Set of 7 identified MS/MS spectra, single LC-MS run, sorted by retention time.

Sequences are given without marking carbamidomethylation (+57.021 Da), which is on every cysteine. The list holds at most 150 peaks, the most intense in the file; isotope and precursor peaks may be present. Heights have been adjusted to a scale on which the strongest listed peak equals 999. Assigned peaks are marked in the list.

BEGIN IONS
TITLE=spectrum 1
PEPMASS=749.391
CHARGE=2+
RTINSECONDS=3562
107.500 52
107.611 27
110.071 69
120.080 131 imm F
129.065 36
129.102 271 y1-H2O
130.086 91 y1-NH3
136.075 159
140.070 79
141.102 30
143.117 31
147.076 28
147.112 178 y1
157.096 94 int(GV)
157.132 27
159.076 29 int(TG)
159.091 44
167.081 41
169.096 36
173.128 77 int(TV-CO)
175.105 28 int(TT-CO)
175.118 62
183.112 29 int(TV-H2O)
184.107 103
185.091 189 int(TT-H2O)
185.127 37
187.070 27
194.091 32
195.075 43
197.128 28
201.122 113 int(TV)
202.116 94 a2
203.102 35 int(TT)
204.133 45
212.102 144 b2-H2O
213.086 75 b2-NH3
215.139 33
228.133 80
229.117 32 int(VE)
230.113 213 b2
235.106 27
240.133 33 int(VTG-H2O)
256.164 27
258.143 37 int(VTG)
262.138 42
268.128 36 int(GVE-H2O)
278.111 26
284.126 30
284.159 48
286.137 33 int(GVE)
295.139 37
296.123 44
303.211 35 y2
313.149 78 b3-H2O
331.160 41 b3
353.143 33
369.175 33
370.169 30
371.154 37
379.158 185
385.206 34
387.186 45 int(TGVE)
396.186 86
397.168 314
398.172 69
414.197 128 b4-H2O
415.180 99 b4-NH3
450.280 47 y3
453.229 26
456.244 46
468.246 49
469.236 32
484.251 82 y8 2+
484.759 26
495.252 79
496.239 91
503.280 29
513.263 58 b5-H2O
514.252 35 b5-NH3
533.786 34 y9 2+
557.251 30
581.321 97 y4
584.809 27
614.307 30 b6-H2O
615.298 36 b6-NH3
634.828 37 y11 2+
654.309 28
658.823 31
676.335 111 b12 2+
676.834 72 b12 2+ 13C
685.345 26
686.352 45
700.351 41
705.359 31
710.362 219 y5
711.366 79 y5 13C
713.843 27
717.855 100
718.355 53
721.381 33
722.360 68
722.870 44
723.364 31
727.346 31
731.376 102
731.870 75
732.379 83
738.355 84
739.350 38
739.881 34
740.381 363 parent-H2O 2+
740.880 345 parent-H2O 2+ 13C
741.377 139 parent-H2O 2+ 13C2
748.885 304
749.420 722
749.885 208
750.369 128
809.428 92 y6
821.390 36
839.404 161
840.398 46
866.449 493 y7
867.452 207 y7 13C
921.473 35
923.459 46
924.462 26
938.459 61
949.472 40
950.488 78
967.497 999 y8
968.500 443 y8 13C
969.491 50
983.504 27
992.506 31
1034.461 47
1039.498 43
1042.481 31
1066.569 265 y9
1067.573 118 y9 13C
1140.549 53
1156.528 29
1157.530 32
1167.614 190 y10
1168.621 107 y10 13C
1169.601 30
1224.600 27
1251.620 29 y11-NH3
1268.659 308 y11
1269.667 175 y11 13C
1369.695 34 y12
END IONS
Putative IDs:
  QTTTVTGVEMFRK	secure, 99%
Chemical formula: C64H108N18O21S | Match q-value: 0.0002 | Order not fixed by the main ion series: none

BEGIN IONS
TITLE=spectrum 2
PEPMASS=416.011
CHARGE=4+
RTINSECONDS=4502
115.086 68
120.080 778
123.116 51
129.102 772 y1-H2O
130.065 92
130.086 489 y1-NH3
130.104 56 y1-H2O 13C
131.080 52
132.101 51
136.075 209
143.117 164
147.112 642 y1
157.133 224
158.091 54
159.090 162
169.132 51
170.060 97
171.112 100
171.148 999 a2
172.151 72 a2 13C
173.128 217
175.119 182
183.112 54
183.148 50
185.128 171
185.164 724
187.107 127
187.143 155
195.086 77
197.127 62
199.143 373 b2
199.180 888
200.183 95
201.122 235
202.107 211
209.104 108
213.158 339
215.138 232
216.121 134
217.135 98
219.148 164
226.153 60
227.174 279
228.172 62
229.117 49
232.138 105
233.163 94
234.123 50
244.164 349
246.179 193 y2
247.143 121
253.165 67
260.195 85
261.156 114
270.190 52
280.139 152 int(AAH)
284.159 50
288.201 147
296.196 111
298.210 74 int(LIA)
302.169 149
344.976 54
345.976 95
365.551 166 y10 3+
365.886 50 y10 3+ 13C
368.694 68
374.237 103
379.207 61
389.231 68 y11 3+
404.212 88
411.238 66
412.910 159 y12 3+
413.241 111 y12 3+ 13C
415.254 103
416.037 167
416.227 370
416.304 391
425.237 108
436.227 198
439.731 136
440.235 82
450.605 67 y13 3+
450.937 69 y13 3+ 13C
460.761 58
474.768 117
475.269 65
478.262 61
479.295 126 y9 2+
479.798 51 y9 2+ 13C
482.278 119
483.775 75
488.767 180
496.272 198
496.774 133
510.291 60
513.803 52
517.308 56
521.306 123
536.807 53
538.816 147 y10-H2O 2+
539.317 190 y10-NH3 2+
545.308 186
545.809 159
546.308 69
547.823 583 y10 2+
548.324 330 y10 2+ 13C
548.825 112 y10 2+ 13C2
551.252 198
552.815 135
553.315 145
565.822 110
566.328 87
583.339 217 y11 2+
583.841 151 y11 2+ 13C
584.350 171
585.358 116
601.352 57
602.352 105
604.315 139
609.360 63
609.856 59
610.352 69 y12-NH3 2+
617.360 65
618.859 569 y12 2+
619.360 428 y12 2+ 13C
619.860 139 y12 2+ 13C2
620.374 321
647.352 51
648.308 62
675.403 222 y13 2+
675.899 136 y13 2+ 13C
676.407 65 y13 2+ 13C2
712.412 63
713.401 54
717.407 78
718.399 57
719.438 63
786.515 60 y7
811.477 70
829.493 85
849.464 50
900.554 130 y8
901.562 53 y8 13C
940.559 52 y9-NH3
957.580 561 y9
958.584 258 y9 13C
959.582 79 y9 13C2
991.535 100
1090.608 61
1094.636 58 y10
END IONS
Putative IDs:
  VVLIAAHGNSLRAIVK	secure, 99%
Chemical formula: C75H133N23O19 | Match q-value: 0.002 | Order not fixed by the main ion series: S10-I14

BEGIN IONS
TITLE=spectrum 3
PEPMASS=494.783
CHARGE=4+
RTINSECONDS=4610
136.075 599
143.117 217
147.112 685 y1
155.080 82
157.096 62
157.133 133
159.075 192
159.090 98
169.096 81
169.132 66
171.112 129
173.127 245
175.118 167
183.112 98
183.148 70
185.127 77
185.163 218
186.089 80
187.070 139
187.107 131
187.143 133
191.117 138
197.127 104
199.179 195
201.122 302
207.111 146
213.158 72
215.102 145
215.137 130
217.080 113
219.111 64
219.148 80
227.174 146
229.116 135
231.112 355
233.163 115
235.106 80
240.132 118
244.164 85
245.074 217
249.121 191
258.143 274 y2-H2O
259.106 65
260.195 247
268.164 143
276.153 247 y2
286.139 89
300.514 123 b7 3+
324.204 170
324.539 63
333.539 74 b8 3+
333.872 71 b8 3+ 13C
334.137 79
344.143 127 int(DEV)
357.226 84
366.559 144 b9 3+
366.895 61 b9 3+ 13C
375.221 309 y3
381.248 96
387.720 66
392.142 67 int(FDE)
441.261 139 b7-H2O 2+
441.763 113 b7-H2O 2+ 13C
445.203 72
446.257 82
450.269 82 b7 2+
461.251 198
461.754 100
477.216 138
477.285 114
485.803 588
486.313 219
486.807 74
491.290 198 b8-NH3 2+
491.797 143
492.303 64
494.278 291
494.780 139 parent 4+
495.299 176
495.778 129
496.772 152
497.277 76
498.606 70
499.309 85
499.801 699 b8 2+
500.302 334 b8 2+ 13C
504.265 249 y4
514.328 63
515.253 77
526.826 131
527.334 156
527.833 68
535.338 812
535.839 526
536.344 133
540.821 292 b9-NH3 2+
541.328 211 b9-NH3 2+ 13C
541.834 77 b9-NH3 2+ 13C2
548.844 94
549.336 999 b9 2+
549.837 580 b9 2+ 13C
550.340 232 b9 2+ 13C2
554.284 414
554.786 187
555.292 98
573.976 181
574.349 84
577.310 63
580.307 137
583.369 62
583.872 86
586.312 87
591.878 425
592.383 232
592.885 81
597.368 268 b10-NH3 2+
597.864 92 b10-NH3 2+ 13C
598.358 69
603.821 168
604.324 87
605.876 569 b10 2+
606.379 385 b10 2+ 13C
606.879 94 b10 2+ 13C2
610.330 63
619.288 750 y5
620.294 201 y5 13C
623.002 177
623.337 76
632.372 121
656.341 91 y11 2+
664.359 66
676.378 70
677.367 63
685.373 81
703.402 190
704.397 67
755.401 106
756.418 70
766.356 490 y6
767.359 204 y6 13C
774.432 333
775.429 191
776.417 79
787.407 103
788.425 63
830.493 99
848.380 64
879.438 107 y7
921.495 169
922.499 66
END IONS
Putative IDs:
  VRRRPFSVVLFDEVEK	secure, 99%
Chemical formula: C90H146N26O24 | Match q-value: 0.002 | Order not fixed by the main ion series: V1-P5, F6-S7

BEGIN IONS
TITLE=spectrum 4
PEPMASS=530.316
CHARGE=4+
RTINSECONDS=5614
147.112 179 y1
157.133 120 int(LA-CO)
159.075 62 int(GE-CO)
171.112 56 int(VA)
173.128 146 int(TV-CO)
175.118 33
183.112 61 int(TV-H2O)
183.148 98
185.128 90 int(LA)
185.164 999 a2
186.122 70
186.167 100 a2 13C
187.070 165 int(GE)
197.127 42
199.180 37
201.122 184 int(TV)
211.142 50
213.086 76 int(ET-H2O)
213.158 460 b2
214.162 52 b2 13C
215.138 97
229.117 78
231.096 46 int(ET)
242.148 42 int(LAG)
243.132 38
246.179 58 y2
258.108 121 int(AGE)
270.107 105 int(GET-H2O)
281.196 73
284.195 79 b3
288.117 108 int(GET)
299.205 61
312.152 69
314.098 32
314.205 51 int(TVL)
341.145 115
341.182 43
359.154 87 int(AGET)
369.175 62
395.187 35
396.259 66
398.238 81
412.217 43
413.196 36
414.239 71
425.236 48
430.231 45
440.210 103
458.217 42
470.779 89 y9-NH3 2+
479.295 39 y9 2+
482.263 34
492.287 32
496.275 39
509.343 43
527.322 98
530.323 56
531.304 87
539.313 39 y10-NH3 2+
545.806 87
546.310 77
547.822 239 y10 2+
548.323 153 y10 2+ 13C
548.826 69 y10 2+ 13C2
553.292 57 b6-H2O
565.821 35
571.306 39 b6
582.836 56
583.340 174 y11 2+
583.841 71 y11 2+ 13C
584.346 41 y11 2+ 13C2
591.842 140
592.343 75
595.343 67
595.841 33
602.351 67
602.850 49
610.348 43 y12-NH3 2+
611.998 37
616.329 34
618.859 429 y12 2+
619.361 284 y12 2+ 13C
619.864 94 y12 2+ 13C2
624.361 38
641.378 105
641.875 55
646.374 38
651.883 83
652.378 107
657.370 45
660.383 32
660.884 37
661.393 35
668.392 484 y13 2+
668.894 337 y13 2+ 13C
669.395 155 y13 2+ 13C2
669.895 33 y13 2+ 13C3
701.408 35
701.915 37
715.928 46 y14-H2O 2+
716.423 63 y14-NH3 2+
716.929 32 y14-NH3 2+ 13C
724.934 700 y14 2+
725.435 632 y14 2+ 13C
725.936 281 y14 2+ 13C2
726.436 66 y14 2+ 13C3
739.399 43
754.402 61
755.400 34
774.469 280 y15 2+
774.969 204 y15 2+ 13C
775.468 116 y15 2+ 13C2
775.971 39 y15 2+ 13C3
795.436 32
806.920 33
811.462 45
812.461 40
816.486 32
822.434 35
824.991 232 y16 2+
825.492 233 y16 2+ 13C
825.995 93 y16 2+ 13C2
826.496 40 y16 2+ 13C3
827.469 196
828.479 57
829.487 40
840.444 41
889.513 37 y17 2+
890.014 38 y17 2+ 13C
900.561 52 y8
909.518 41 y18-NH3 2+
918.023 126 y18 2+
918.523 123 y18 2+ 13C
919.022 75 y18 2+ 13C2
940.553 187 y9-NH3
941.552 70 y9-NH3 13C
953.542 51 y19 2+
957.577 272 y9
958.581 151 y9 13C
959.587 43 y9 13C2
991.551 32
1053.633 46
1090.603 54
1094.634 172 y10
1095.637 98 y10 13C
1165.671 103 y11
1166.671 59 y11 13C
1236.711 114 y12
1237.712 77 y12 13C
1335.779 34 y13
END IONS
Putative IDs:
  VLAGETVLVAAHGNSLRALVK	secure, 99%
Chemical formula: C94H164N28O27 | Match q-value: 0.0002 | Order not fixed by the main ion series: V1-L2, N14-L19

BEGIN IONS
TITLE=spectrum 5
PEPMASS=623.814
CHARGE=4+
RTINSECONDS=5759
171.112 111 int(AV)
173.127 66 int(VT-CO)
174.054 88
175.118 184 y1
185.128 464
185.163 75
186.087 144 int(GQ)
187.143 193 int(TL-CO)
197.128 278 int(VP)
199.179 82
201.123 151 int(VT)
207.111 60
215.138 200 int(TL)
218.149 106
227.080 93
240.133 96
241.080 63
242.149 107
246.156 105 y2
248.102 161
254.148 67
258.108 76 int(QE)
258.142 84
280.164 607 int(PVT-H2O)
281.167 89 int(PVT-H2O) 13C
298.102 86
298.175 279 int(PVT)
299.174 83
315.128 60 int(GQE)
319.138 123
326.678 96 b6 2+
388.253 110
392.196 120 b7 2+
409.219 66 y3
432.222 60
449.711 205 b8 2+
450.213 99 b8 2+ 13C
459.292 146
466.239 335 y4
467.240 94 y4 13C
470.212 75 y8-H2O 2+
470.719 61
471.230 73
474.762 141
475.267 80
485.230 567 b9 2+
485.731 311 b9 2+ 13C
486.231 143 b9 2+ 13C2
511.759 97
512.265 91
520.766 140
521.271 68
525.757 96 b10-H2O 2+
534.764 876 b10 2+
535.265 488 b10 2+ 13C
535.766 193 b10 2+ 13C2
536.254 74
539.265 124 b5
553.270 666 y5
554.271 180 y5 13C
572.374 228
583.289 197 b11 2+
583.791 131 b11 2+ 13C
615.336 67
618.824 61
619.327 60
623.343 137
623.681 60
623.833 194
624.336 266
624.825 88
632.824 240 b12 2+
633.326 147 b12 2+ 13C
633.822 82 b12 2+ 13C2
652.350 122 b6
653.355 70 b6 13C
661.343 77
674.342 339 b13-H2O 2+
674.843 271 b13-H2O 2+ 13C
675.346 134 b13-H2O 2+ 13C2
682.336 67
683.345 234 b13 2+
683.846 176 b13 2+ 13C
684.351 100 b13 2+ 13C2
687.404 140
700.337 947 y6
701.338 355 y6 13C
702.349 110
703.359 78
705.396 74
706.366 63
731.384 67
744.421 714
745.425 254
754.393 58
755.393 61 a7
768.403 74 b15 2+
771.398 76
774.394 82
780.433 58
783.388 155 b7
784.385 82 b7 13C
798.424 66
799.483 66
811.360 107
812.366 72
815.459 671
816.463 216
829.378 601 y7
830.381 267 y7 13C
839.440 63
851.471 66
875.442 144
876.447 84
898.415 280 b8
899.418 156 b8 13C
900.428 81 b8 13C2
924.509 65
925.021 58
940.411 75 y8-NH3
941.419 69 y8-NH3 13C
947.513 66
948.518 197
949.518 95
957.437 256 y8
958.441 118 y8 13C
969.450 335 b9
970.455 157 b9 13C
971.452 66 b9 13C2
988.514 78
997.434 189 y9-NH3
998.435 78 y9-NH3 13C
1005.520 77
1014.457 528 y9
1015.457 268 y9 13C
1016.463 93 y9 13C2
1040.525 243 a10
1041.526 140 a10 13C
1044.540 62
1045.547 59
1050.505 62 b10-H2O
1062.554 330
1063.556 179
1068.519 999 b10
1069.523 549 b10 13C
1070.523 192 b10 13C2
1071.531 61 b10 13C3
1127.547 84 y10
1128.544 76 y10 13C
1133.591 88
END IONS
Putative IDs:
  SGRTHLMDAVPVTLGQEFSGYAR	secure, 99%
Chemical formula: C108H170N32O34S | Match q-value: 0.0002 | Order not fixed by the main ion series: S1-H5

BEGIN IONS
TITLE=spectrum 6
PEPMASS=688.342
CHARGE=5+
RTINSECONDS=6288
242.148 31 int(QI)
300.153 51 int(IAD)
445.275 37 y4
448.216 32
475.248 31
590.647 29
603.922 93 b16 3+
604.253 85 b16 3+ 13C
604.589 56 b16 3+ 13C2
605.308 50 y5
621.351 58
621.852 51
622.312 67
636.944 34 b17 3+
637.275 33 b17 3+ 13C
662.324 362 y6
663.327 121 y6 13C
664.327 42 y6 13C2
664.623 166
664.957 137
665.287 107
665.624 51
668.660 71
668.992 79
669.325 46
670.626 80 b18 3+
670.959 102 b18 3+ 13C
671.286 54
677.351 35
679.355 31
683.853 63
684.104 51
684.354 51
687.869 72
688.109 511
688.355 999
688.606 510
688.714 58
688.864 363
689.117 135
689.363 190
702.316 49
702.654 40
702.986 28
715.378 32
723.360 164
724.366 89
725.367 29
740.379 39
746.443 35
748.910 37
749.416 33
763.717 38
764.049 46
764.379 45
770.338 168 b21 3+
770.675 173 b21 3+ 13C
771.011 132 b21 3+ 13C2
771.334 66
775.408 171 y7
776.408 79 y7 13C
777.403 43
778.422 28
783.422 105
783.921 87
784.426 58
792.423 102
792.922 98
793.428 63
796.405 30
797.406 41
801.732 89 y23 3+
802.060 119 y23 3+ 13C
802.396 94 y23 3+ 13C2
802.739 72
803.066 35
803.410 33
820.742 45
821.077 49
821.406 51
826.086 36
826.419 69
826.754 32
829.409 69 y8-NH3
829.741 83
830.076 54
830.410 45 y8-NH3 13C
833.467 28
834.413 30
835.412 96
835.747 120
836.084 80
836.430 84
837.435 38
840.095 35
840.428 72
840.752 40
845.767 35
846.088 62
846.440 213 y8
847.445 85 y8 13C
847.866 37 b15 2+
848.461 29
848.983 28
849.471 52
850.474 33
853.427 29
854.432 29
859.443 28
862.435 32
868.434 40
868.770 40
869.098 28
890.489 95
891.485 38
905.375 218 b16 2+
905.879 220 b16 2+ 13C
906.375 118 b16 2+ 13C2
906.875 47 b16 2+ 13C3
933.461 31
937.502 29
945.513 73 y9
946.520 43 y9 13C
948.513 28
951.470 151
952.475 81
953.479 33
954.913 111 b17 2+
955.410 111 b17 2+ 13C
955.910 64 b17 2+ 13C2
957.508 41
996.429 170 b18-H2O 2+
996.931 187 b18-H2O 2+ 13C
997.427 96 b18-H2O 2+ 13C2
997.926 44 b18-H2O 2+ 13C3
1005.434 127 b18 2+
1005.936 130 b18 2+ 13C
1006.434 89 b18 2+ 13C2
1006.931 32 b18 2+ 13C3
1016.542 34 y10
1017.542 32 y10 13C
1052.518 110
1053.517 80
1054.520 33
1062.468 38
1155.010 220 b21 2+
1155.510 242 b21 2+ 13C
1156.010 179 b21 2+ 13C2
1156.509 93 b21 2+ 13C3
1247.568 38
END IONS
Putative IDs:
  AGYRTMMSHRSGETEDVTIADLAVALGCGQIK	probable, 90%
Chemical formula: C143H237N43O49S3 | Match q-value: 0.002 | Order not fixed by the main ion series: A1-H9, R10-E15, I19-D21, G29-K32

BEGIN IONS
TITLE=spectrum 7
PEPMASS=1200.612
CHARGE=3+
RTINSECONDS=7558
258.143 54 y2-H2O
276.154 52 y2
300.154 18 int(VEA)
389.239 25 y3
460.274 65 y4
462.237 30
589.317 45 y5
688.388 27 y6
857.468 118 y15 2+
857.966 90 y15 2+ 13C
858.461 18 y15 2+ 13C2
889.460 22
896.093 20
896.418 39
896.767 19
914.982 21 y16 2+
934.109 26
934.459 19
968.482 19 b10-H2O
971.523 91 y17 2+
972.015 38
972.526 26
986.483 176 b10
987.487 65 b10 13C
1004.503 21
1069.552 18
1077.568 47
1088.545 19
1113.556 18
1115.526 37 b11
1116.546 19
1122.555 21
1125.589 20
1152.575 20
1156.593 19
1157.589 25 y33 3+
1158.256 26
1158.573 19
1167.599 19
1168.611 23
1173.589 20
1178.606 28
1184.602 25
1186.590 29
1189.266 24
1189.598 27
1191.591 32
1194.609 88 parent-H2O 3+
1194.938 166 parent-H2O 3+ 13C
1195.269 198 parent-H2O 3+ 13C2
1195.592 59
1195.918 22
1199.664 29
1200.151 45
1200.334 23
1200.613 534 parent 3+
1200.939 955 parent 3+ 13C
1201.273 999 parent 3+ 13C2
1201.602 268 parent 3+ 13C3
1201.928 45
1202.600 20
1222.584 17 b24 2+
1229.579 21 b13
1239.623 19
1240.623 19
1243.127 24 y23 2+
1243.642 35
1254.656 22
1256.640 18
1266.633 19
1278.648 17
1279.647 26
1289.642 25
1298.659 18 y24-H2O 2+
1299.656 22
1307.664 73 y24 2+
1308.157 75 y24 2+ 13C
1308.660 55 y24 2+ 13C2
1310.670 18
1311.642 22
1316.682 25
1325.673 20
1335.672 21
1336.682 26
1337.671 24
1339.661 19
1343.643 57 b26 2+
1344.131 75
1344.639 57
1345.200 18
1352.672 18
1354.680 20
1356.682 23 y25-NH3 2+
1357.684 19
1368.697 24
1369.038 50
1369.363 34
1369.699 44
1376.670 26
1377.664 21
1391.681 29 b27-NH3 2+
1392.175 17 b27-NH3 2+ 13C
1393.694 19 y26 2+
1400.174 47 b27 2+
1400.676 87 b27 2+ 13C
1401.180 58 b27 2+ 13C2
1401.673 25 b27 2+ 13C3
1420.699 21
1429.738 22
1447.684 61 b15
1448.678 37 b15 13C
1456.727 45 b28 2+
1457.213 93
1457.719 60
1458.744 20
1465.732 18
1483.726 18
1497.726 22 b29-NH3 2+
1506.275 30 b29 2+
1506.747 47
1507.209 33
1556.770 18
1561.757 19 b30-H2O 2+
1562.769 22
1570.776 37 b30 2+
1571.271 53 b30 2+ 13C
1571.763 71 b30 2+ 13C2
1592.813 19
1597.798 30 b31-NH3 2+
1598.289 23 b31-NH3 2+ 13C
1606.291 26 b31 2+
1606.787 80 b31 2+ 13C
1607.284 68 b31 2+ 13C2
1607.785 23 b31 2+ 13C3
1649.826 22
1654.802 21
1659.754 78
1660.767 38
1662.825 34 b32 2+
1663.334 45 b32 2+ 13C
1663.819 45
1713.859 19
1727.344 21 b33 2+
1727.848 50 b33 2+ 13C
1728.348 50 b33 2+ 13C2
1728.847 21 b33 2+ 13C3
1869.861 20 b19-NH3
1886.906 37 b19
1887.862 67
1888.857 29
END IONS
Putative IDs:
  ERGLSTGLGDEGGFAPNLDSNREALELIVEAIEK	secure, 99%
Chemical formula: C154H251N43O56 | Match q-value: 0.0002 | Order not fixed by the main ion series: R2-L8, G9-D10, F14-A15, P16-N17, S20-A24, L25-E26

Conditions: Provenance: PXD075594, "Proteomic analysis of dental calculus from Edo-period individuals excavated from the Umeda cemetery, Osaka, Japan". The sample: organism: Homo sapiens; material: dental calculus (archaeological). The proteins had been digested by trypsin. Setup: Q Exactive Plus, HCD.